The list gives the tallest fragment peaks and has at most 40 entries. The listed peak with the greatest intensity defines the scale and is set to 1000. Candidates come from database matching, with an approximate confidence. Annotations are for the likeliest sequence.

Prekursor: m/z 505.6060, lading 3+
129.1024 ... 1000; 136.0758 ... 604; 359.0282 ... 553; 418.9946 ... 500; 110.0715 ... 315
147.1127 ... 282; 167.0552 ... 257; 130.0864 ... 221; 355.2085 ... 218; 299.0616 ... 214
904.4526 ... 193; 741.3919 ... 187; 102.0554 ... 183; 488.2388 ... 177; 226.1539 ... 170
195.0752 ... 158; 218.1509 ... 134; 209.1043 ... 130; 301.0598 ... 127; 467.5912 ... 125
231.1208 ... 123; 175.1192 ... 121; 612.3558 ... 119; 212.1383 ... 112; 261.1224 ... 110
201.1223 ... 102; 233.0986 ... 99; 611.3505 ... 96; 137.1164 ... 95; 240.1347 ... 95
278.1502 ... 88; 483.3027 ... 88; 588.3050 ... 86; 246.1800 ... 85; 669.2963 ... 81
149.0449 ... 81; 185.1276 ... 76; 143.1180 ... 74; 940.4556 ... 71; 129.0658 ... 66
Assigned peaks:
y1	147.1127
y2	218.1509
y3	355.2085
y4	483.3027
y6	741.3919
y7	904.4526
y10 2+	588.3050
y12 3+	467.5912
b6	611.3505
y1-H2O	129.1024
y1-NH3	130.0864
y2-NH3	201.1223
b2-NH3	195.0752
imm(E)	102.0554
imm(H)	110.0715
imm(Y)	136.0758
Proposed peptides:
#1 NPKTGIYEEKHAK (0.99)
Modified residues: none | Bond coverage: 8 of 12 | Protein's organism: Homo sapiens | Neutral mass: 1513.796 Da

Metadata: The sample is from Homo sapiens. Sample conditions: material: breast tumour tissue (FFPE) spiked with super-SILAC mix. The peptides result from digestion with trypsin. Fragmentation = HCD.